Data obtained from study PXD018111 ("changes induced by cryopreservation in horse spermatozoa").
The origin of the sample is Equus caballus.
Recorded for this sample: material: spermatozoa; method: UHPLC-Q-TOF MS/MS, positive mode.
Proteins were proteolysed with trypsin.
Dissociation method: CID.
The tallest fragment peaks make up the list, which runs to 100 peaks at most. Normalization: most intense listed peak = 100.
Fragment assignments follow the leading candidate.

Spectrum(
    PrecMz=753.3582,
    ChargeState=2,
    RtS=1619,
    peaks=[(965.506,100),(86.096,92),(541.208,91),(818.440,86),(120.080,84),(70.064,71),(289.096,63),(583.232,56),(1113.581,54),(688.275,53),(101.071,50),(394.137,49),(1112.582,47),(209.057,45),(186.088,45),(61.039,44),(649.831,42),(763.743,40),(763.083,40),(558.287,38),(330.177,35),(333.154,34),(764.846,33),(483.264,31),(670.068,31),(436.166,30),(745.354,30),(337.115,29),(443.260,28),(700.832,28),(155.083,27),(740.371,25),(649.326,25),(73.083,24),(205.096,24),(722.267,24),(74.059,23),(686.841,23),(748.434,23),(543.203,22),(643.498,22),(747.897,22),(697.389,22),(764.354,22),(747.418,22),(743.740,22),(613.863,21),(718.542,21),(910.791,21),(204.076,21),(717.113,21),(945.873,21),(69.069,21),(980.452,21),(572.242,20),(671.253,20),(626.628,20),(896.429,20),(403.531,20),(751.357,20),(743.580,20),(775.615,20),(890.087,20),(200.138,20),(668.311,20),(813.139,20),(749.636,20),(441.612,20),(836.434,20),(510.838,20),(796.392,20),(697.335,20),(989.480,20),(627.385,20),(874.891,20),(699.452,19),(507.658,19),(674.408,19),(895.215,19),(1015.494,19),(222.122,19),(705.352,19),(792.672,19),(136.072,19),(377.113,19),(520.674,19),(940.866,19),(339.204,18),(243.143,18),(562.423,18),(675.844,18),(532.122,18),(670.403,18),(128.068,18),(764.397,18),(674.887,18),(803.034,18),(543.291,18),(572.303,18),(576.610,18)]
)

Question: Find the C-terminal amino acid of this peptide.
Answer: That is serine (S).

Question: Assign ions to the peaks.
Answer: 209.057 y2, 337.115 y3, 394.137 y4, 541.208 y5, 688.275 y6, 330.177 b4, 443.260 b5, 558.287 b6, 705.352 b7, 818.440 b8, 965.506 b9, 483.264 b9^2, 1112.582 b10, 649.326 b12^2, 700.832 b13^2, 377.113 y4-NH3, 671.253 y6-NH3, 243.143 int. GGK, 289.096 int. GQC, 333.154 int. FGQ, 436.166 int. FGQC, 86.096 immonium L/I, 101.071 immonium Q, 120.080 immonium F, 1113.581 b10+i

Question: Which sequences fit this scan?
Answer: SGGKLDFLFFGQCS [99%]

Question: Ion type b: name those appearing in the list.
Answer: b4, b5, b6, b7, b8, b9, b10, b12 and b13.

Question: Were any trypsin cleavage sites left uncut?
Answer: Missed cleavage count: 1; located after K4.

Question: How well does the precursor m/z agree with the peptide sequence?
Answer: The calculated m/z equals 753.3583; accordingly, the error equals -0.1 ppm.